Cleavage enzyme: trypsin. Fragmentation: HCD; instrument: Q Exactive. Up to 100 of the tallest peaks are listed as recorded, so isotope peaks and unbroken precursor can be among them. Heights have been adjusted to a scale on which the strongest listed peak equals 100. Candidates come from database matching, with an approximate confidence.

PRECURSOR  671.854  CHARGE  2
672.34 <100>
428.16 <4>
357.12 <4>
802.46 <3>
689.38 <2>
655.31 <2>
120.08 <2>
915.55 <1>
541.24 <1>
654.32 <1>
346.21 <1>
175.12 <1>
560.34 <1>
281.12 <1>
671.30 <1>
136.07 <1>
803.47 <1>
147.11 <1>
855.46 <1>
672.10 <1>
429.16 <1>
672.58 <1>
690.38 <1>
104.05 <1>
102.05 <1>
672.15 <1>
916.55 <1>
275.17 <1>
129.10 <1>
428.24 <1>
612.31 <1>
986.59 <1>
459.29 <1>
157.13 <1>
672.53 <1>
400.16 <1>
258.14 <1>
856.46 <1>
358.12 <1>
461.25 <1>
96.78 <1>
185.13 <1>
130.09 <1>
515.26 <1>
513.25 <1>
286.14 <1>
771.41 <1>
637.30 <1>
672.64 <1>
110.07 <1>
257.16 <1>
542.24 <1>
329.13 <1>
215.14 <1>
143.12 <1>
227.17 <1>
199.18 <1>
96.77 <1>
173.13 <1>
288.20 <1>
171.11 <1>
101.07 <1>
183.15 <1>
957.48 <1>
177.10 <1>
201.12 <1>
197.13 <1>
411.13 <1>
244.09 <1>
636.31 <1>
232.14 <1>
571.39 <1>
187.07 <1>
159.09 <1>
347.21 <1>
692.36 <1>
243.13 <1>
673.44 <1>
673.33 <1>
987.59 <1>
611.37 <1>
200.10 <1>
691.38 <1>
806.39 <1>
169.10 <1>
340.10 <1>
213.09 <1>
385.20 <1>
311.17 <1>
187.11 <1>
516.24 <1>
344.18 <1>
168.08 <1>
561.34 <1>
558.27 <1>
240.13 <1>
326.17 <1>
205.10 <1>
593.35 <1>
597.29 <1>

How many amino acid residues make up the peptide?
Peptide length = 12 residues.

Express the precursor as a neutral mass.
1341.693 Da. Working: subtract the proton mass 1.00728 from the m/z, then multiply by 2.

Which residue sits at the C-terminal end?
K, that is, lysine.

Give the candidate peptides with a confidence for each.
(-17.03)-QNMALLETIAQK
Certainty: 99%

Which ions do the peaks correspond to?
mz,ion
101.07,Q immonium
102.05,E immonium
104.05,M immonium
129.10,y1-H2O
130.09,y1-NH3
147.11,y1
157.13,int(AL-CO)
185.13,int(AL)
197.13,int(TI-H2O)
199.18,int(LL-CO)
200.10,int(AQ)
215.14,int(TI)
227.17,int(LL)
243.13,int(LE)
257.16,y2-H2O
258.14,y2-NH3
275.17,y2
326.17,int(LET-H2O)
329.13,a3
340.10,b3-NH3
344.18,int(LET)
346.21,y3
347.21,y3 13C
357.12,b3
358.12,b3 13C
400.16,a4
411.13,b4-NH3
428.16,b4
429.16,b4 13C
459.29,y4
513.25,a5
541.24,b5
542.24,b5 13C
560.34,y5
561.34,y5 13C
636.31,b6-H2O
637.30,b6-NH3
654.32,b6
689.38,y6
690.38,y6 13C
691.38,y6 13C2
802.46,y7
803.47,y7 13C
915.55,y8
916.55,y8 13C

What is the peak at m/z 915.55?
Identity of m/z 915.55: y8 - the last 8 residues (LLETIAQK), charge 1+.

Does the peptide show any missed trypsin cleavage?
None.